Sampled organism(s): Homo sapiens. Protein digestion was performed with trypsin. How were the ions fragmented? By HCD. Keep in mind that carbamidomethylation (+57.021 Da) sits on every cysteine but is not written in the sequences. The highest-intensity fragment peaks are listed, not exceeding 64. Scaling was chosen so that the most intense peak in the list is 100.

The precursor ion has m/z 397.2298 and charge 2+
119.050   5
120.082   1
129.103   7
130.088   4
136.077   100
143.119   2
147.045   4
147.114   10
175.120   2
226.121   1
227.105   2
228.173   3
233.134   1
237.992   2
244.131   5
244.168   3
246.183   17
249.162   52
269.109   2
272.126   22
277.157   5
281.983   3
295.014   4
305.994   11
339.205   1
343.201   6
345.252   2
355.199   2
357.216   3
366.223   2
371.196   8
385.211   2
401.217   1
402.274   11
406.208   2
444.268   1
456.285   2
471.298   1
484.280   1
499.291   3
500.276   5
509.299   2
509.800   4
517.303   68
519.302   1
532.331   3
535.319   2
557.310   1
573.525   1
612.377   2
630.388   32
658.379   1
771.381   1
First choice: YLN[Deamidated]GVVK (prob. 99%)
Modifications: deamidation on N3
Theoretical neutral mass: 792.4382 Da
Share of listed intensity explained: 79%
Bonds covered: 6 of 6
From protein: CDAN1-interacting nuclease 1 (CDIN1, Q9Y2V0)
Residues: 72-78
Precursor neutral mass: 792.445 Da
Stretches of unproven order: none
Peak assignments:
129.103 y1-H2O
130.088 y1-NH3
136.077 Imm-Y
147.114 y1
228.173 y2-H2O
246.183 y2
249.162 a2
272.126 int. N[Deamidated]GV
277.157 b2
345.252 y3
371.196 int. N[Deamidated]GVV
385.211 int. LN[Deamidated]GV
402.274 y4
500.276 y5-NH3
517.303 y5
630.388 y6